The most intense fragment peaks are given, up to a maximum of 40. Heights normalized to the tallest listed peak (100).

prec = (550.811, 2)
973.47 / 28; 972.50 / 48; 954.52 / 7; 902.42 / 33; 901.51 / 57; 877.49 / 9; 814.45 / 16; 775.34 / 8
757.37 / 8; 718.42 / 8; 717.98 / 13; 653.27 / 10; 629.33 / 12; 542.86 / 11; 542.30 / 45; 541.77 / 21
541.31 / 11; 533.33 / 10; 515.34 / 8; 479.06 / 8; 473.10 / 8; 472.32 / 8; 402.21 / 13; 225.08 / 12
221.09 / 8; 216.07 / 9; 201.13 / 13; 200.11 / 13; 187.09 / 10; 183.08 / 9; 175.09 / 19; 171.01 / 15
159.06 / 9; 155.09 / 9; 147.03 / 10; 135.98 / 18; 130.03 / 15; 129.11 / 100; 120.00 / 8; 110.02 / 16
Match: KASGQNLNLR
ID confidence: 0.99
Calculated monoisotopic mass: 1099.6098 Da | Intensity explained: 44% | Backbone bonds with an ion: 8 of 9 | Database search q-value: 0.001 | Protein match: Protein-glutamine gamma-glutamyltransferase K (TGM1, P22735) | Position in protein: 199-208 | Measured neutral mass: 1099.607 Da | Peptide ends: one end was not made by the enzyme | Order not fixed by the main ion series: N8-L9
Interpreted peaks: y1 = 175.09, y3 = 402.21, y4 = 515.34, y5 = 629.33, y6 = 757.37, y7 = 814.45, y8 = 901.51, y9 = 972.50, b2 = 200.11, b5 = 472.32, y9-18 = 954.52, b2-17 = 183.08, p-18^2 = 541.77, y8 13C = 902.42, y9 13C = 973.47

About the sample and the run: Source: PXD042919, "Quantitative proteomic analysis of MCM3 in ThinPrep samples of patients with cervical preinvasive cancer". The sample was taken from Homo sapiens. Sample details: material: cervical cytology cells (ThinPrep liquid-based sample); method: Orbitrap Fusion, DDA. Cleavage enzyme: trypsin. Fragment m/z values are accurate only to about 0.5.